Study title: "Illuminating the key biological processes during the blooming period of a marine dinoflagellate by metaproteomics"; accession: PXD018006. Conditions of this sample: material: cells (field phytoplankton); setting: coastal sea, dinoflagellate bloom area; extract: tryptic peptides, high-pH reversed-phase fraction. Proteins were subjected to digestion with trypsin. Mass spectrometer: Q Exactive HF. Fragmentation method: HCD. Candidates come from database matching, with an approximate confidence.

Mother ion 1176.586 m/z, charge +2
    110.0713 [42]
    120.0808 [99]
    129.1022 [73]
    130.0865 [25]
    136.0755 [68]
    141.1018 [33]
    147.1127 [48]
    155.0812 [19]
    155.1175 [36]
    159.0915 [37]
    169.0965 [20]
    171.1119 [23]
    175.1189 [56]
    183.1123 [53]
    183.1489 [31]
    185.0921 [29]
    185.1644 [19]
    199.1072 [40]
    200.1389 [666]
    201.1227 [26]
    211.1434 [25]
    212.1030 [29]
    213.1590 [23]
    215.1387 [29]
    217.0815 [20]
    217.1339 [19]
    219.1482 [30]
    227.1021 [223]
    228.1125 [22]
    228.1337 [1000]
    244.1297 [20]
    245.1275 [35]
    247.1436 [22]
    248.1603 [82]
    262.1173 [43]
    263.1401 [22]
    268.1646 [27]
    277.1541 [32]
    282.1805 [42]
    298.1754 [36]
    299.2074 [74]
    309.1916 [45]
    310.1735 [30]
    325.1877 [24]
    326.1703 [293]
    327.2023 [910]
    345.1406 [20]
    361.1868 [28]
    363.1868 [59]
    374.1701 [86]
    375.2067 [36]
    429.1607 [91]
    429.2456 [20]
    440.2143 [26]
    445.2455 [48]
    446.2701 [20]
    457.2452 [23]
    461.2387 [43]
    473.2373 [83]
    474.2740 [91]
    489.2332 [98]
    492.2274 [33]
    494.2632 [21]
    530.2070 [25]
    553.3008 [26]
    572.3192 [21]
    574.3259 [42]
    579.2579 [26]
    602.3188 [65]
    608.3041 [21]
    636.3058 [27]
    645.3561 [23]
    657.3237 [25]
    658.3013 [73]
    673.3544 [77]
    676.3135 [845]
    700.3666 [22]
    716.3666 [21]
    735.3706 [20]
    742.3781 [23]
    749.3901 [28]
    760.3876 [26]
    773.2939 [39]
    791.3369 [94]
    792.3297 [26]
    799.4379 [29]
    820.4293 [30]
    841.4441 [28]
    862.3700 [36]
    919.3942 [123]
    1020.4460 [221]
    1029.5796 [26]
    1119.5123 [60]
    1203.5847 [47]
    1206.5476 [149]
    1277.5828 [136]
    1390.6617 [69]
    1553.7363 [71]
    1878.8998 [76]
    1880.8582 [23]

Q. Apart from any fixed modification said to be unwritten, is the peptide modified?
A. No modification to report.

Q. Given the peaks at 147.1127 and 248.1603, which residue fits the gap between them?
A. The observed gap, 101.0476, agrees with the residue mass of threonine (T), 101.0477.

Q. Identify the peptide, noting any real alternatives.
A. NIVFPEVYLASVTGADPSEDTK - very high, 99%

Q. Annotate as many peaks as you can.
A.
| m/z | ion |
|---|---|
| 147.1127 | y1 |
| 248.1603 | y2 |
| 363.1868 | y3 |
| 492.2274 | y4 |
| 579.2579 | y5 |
| 676.3135 | y6 |
| 791.3369 | y7 |
| 862.3700 | y8 |
| 919.3942 | y9 |
| 1020.4460 | y10 |
| 1119.5123 | y11 |
| 1206.5476 | y12 |
| 1277.5828 | y13 |
| 1390.6617 | y14 |
| 1553.7363 | y15 |
| 1878.8998 | y18 |
| 228.1337 | b2 |
| 327.2023 | b3 |
| 474.2740 | b4 |
| 700.3666 | b6 |
| 799.4379 | b7 |
| 129.1022 | y1-18 |
| 130.0865 | y1-17 |
| 658.3013 | y6-18 |
| 309.1916 | b3-18 |
| 310.1735 | b3-17 |
| 457.2452 | b4-17 |
| 200.1389 | a2 |
| 299.2074 | a3 |
| 183.1123 | int(VT-18) |
| 185.0921 | int(PS) |
| 185.1644 | int(IV-28) |
| 199.1072 | int(PE-28) |
| 201.1227 | int(VT) |
| 213.1590 | int(IV) |
| 217.0815 | int(SE) |
| 217.1339 | int(FP-28) |
| 219.1482 | int(VF-28) |
| 227.1021 | int(PE) |
| 245.1275 | int(FP) |
| 247.1436 | int(VF) |
| 263.1401 | int(VY) |
| 277.1541 | int(YL) |
| 326.1703 | int(PEV) |
| 345.1406 | int(TGAD) |
| 374.1701 | int(FPE) |
| 429.1607 | int(DPSE) |
| 473.2373 | int(VFPE) |
| 489.2332 | int(PEVY) |
| 530.2070 | int(PSEDT) |
| 602.3188 | int(PEVYL) |
| 673.3544 | int(PEVYLA) |
| 120.0808 | immonium F |
| 136.0755 | immonium Y |

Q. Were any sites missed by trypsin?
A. The peptide contains none.

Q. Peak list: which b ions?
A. b2, b3, b4, b6 and b7.

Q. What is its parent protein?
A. DUF1015 domain-containing protein (PCOR1329_LOCUS25043, A0ABN9S343, Prorocentrum cordatum), residues 66 to 87; number of other genes with the same peptide: 3.

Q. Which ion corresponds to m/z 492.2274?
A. The signal at m/z 492.2274 corresponds to y4, namely the last 4 residues (EDTK), charge 1+.